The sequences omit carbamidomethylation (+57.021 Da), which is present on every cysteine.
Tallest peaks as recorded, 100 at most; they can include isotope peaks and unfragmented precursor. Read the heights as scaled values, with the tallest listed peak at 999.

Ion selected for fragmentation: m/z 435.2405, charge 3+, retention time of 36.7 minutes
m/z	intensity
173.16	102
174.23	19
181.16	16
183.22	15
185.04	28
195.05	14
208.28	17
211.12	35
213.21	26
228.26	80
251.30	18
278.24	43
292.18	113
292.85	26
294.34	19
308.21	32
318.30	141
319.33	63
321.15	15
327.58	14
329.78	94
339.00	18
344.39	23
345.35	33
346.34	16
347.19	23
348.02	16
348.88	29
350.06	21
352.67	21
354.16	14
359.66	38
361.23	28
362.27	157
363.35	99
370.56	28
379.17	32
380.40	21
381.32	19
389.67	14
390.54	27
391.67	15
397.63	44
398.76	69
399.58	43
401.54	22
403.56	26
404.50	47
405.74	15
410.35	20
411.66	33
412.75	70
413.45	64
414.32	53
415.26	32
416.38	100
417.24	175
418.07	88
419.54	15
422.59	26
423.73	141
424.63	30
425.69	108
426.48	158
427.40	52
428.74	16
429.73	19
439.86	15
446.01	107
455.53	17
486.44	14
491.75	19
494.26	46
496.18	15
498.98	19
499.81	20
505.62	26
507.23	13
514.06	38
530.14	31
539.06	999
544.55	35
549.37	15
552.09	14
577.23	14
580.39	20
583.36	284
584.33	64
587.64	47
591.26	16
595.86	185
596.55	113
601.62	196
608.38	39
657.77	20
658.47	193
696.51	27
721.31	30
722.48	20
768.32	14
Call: LNWGHIPAHPR[Label:13C(6)], 99%
Molecular formula: C54[13C]6H88N20O13 | Monoisotopic mass: 1302.7041 Da | Matched intensity: 37% | Cleavages seen: 7 of 10 | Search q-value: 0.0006 | Protein: Basement membrane-specific heparan sulfate proteoglycan core protein (Hspg2, Q05793) | Residues: 442-452 | Neutral mass: 1302.700 Da | Order not fixed by the main ion series: P7-H9, P10-R11
Fragment assignments: 228.26 -> b2+, 278.24 -> y2+, 292.18 -> y5++, 417.24 -> y7++, 446.01 -> y8++, 539.06 -> y9++, 583.36 -> y5+, 584.33 -> y5+ iso1, 595.86 -> y10++, 608.38 -> b5+, 696.51 -> y6+, 721.31 -> b6+

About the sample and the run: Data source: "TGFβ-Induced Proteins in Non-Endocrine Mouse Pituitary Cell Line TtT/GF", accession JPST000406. Sampled organism(s): Mus musculus. Cleaved with trypsin. Instrument = LTQ Orbitrap. Fragments were measured at unit resolution, so match them within 0.5 m/z.